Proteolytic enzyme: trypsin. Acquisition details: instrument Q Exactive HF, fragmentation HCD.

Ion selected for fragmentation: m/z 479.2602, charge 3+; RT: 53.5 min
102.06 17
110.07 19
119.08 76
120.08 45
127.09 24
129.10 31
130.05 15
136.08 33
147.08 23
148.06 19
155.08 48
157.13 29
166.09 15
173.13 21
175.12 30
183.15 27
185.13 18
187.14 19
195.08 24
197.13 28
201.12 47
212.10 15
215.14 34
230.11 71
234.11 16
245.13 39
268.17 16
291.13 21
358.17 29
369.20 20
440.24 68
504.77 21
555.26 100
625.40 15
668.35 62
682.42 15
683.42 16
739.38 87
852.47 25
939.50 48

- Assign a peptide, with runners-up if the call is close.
  1. TQGPISIAIDAGHR (0.99)

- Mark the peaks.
  110.07: imm(H), 127.09: int GP-CO, 155.08: int GP, 157.13: int IA-CO, 173.13: int IS-CO, 175.12: y1, 185.13: int IA, 201.12: int IS, 212.10: b2-H2O, 230.11: b2, 268.17: int GPI, 369.20: y3, 440.24: y4, 555.26: y5, 668.35: y6, 739.38: y7, 852.47: y8, 939.50: y9

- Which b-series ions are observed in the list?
  b2.

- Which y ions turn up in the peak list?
  y1, y3, y4, y5, y6, y7, y8 and y9.